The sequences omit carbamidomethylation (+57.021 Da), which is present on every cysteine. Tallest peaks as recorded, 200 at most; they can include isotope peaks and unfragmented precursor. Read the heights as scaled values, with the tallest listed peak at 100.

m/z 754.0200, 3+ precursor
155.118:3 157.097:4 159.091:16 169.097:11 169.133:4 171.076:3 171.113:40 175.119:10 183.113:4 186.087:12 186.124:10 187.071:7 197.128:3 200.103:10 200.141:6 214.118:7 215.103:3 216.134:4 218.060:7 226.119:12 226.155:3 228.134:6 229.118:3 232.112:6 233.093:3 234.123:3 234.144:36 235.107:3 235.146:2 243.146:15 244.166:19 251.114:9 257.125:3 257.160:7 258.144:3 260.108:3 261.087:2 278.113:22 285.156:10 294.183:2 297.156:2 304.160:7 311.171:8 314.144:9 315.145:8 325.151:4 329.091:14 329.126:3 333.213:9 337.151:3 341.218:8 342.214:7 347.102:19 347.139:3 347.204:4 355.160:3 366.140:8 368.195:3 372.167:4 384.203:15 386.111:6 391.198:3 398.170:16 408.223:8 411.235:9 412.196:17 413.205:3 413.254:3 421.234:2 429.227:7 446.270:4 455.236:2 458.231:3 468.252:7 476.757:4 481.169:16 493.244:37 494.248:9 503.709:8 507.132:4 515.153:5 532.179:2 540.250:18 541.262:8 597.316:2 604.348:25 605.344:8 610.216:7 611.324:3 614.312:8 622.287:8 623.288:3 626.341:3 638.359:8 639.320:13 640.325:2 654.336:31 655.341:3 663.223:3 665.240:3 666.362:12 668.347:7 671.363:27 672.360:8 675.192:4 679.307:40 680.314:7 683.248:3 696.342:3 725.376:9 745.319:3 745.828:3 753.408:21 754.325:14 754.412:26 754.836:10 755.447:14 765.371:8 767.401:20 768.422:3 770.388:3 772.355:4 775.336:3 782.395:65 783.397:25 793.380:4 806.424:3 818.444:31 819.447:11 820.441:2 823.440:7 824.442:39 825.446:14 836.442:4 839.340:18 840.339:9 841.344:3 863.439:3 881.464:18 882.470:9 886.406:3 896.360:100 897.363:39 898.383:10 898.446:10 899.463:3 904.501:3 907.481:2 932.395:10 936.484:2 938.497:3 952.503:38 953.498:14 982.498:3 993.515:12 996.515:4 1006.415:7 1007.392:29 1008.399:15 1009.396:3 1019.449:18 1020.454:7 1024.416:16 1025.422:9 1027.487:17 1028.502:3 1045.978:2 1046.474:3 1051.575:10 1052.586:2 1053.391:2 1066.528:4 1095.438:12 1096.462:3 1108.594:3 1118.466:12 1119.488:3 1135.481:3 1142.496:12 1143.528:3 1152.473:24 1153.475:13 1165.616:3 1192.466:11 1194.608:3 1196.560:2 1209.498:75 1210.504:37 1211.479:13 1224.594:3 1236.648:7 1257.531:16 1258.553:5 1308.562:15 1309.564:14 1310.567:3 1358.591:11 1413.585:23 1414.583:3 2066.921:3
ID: AVGGKPAGWQVGGAQGCGECVSK
Estimated confidence: 0.90
Alternative assignments: none in contention
Mods: only the fixed ones
Precursor mass error: -6.3 ppm
Matched intensity: 51%
Backbone bonds with an ion: 18 of 22
Organism: Homo sapiens
Neutral mass: 2259.038 Da
Matched peaks: 157.097 VG internal | 159.091 imm W | 169.097 PA internal | 171.113 b2 | 186.087 QG internal | 186.124 GK internal | 187.071 GE internal | 200.103 AQ internal | 200.141 a3 | 214.118 VGG internal | 216.134 y2-H2O | 218.060 GC internal | 226.119 PAG internal | 226.155 KP internal | 228.134 b3 | 232.112 CV-CO internal | 234.144 y2 | 235.146 y2 M+1 | 243.146 GGK internal | 257.125 GAQ internal | 257.160 a4 | 260.108 CV internal | 285.156 b4 | 311.171 b8-NH3^2 | 314.144 GGAQ internal | 315.145 WQ internal | 329.091 CGE-H2O internal | 329.126 CVS-H2O internal | 333.213 y3 | 342.214 VGGK internal | 347.102 CGE internal | 347.139 CVS internal | 372.167 GWQ internal | 412.196 PAGW internal | 413.254 b5 | 476.757 b10^2 | 493.244 y4 | 494.248 y4 M+1 | 503.709 y9-H2O^2 | 507.132 CGEC internal | 622.287 y5 | 623.288 y5 M+1 | 638.359 b8 | 639.320 PAGWQV internal | 640.325 PAGWQV internal M+1 | 679.307 y6 | 680.314 y6 M+1 | 806.424 b9-H2O | 824.442 b9 | 825.446 b9 M+1 | 839.340 y7 | 840.339 y7 M+1 | 841.344 y7 M+2 | 896.360 y8 | 897.363 y8 M+1 | 952.503 b10 | 953.498 b10 M+1 | 1006.415 y9-H2O | 1007.392 y9-NH3 | 1008.399 y9-NH3 M+1 | 1009.396 y9-NH3 M+2 | 1024.416 y9 | 1025.422 y9 M+1 | 1051.575 b11 | 1052.586 b11 M+1 | 1108.594 b12 | 1152.473 y11 | 1153.475 y11 M+1 | 1165.616 b13 | 1192.466 y12-NH3 | 1209.498 y12 | 1210.504 y12 M+1 | 1236.648 b14 | 1308.562 y13 | 1309.564 y13 M+1 | 1310.567 y13 M+2

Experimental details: Sample from Homo sapiens. Colon mucosa biopsies from ulcerative colitis patients (non-inflamed tissue) and healthy controls were profiled by label-free proteomics to study the host-microbial interacting surface. Ten patients and ten controls were sampled, and each biopsy was analysed in technical triplicate in one batch. Sample conditions: material: colon mucosa biopsy (sigmoid); clinical group: ulcerative colitis (non-inflamed tissue); method: nanoLC C18, Q Exactive Plus, positive DDA, label-free. Protease used: trypsin. Fragmentation technique: HCD.